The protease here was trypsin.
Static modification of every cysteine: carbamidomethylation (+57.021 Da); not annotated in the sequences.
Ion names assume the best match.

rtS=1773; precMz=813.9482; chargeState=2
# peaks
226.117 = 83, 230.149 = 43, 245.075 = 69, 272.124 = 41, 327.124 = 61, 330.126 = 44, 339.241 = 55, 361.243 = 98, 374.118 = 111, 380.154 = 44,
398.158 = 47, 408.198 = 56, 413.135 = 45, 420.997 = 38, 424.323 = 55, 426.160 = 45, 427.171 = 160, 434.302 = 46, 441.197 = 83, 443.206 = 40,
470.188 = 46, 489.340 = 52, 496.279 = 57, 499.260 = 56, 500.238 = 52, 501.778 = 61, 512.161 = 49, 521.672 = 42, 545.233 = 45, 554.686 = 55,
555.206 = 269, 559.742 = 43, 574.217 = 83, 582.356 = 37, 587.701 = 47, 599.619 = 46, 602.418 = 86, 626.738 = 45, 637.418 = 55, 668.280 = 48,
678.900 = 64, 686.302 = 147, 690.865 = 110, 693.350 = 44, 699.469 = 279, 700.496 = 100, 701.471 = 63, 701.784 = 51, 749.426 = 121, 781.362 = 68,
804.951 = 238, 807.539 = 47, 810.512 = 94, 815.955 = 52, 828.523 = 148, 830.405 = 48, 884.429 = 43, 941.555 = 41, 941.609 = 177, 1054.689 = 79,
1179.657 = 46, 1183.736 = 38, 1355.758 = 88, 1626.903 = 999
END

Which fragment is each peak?
361.243 y3 +ITK, 489.340 y4 +K, 602.418 y5 +I, 699.469 y6 +P, 828.523 y7 +E, 941.609 y8 +L, 1054.689 y9 +L, 1183.736 y10 +E, 1355.758 y12 +GD, 749.426 y14(2+) +AA, 272.124 b3 +EAA, 686.302 b7, 230.149 y2-H2O, 810.512 y7-H2O, 426.160 b5-H2O, 555.206 b6-H2O, 668.280 b7-H2O, 781.362 b8-H2O, 804.951 precursor-H2O(2+), 1626.903 precursor, 339.241 int PIK

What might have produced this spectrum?
1. EAAGDELLEPIKITK [confident, 99%]

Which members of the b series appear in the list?
b3 and b7.